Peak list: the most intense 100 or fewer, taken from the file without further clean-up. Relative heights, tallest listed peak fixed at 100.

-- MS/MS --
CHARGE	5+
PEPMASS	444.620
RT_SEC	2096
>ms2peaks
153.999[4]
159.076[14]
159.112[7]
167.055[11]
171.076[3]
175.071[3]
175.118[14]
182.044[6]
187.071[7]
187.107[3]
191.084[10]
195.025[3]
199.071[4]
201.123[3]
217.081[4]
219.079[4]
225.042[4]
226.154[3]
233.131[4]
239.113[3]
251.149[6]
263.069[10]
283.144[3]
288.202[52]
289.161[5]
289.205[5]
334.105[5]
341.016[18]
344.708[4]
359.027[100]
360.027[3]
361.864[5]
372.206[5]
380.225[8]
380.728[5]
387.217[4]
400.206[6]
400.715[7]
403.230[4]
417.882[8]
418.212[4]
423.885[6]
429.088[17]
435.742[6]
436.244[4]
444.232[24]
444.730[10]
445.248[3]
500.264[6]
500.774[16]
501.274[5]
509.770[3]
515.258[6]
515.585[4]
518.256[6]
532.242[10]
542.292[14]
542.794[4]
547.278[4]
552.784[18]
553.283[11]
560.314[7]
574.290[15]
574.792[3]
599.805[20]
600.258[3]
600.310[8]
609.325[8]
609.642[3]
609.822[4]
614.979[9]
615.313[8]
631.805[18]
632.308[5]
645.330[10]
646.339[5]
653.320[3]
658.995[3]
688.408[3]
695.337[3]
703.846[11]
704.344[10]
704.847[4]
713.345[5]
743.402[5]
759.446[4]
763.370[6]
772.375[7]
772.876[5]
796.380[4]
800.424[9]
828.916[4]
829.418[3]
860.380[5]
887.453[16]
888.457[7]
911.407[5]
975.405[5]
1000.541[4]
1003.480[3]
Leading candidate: ASSMSVLHTSSKDDKLNENR
Reliability: 0.99
Explained intensity: 18%
Neutral mass: 2218.064 Da
Fragment ions: b2 (159.08), y1 (175.12), y2 (289.16), y6²⁺ (387.22), y13³⁺ (515.26), y4 (532.24), y16³⁺ (614.98), y16³⁺+i (615.31), y5 (645.33), y5+i (646.34), y11²⁺ (653.32), y12-NH3²⁺ (695.34), y12²⁺ (703.85), y12²⁺+i (704.34), y12²⁺+2i (704.85), y13-H2O²⁺ (763.37), y13²⁺ (772.38), y13²⁺+i (772.88), y14²⁺ (828.92), y14²⁺+i (829.42), y8 (1003.48)

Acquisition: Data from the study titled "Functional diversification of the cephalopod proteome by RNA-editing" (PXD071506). Organisms in this study: Homo sapiens and Doryteuthis pealeii. Digest: trypsin. Which instrument and fragmentation? Orbitrap Exploris 480 and HCD.